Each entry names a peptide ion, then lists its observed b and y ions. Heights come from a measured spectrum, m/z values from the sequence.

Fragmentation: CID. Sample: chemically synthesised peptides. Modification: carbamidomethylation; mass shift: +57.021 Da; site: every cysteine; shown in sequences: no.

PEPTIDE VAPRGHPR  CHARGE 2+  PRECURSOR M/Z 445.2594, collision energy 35
171.11	99	b2+
175.12	294	y1+
241.15	94	b5++
268.17	19	b3+
272.17	406	y2+
309.68	44	b6++
358.20	78	b7++
360.21	781	y6++
395.73	240	y7++
409.23	133	y3+
424.27	254	b4+
466.25	384	y4+
481.29	75	b5+
618.35	999	b6+
622.35	16	y5+
715.40	230	b7+
719.41	54	y6+
790.44	13	y7+

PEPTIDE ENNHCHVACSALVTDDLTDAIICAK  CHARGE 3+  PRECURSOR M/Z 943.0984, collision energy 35
328.12	2	b5++
358.14	12	b3+
378.18	175	y3+
396.65	25	b6++
446.18	27	b7++
446.23	27	y8++
481.70	48	b8++
491.26	278	y4+
560.29	31	y10++
561.71	53	b9++
604.35	143	y5+
605.23	90	b10++
640.75	406	b11++
655.23	15	b5+
668.33	42	y12++
675.39	167	y6+
697.29	733	b12++
746.82	897	b13++
774.40	86	y14++
790.41	288	y7+
792.28	91	b6+
797.35	343	b14++
853.44	124	y16++
854.86	335	b15++
891.35	632	b7+
891.46	632	y8+
912.38	576	b16++
933.45	627	y17++
962.39	51	b8+
968.92	293	b17++
968.97	293	y18++
1004.54	287	y9+
1018.51	45	y19++
1019.44	123	b18++
1076.95	341	b19++
1087.04	78	y20++
1112.47	404	b20++
1119.57	253	y10+
1122.42	47	b9+
1167.05	42	y21++
1169.02	999	b21++
1225.56	991	b22++
1234.60	385	y11+
1235.58	169	y22++
1280.49	56	b11+
1335.65	747	y12+
1341.09	188	b24++
1349.62	75	y24++
1393.57	27	b12+
1434.71	214	y13+
1492.64	45	b13+
1547.80	71	y14+
1618.84	29	y15+
1705.87	14	y16+
1708.72	4	b15+
1823.74	4	b16+

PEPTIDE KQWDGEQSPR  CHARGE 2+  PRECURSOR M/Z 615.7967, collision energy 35
175.12	7	y1+
257.16	53	b2+
272.17	95	y2+
308.15	6	b5++
337.17	2	y6++
359.20	143	y3+
372.67	35	b6++
394.68	11	y7++
443.24	50	b3+
480.21	4	b8++
487.26	266	y4+
487.72	266	y8++
551.75	178	y9++
558.27	406	b4+
616.30	1	y5+
673.33	847	y6+
744.33	90	b6+
788.35	385	y7+
872.39	32	b7+
959.42	44	b8+
974.43	999	y8+
1056.47	8	b9+
1102.49	447	y9+

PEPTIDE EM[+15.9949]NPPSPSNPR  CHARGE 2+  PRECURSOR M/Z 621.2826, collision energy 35
175.12	4	y1+
272.17	171	y2+
277.09	55	b2+
285.65	5	y5++
329.17	1	y6++
377.70	27	y7++
386.21	62	y3+
391.13	90	b3+
426.22	640	y8++
473.25	14	y4+
483.24	145	y9++
488.18	12	b4+
556.76	20	y10++
570.30	999	y5+
585.23	16	b5+
657.33	66	y6+
672.27	84	b6+
754.38	208	y7+
769.32	1	b7+
851.44	359	y8+
856.35	11	b8+
965.48	131	y9+
970.39	42	b9+
1067.45	20	b10+
1112.52	1	y10+

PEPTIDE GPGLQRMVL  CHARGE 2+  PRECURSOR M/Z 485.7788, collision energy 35
155.08	17	b2+
212.10	30	b3+
231.17	65	y2+
305.18	10	b6++
325.19	67	b4+
362.21	33	y3+
370.70	82	b7++
380.23	7	y6++
408.74	9	y7++
420.23	999	b8++
453.25	31	b5+
457.27	106	y8++
518.31	80	y4+
609.35	59	b6+
646.37	222	y5+
740.39	127	b7+
759.45	27	y6+
816.48	82	y7+
839.46	102	b8+
913.53	1	y8+